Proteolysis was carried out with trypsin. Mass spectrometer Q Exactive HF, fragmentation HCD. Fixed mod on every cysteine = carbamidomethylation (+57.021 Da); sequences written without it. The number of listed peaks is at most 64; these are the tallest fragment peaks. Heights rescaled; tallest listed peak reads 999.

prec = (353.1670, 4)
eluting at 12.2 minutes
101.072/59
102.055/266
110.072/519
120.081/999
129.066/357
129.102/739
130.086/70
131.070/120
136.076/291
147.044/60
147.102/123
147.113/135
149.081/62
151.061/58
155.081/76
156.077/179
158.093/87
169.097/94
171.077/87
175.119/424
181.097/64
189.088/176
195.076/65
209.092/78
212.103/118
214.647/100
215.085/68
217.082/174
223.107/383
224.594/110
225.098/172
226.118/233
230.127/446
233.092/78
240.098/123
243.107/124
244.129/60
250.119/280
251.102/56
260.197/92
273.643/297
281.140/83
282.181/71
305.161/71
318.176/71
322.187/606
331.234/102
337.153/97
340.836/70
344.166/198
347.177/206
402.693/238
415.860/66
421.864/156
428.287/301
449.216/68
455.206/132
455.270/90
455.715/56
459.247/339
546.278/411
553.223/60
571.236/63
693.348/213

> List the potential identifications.
EQDKSEFSHFR
Reliability: very strong, 99%

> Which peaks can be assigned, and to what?
101.072 [Imm-Q], 102.055 [a(1)], 110.072 [Imm-H], 120.081 [Imm-F], 158.093 [y(1)-NH3], 175.119 [y(1)], 189.088 [int SE-CO], 217.082 [int SE], 225.098 [int SH], 230.127 [y(3)^2], 240.098 [b(2)-H2O], 244.129 [int DK], 273.643 [y(4)^2], 305.161 [y(2)-NH3], 322.187 [y(2)], 347.177 [y(5)^2], 402.693 [y(6)-H2O^2], 459.247 [y(3)], 546.278 [y(4)], 571.236 [b(5)-NH3], 693.348 [y(5)]

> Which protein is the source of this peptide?
Uncharacterized protein (CHLRE_04g216203v5, A0A2K3DTN6), residues 25 to 35.

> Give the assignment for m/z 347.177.
Assignment for m/z 347.177: y(5)^2, i.e. the last 5 residues (FSHFR), charge 2+.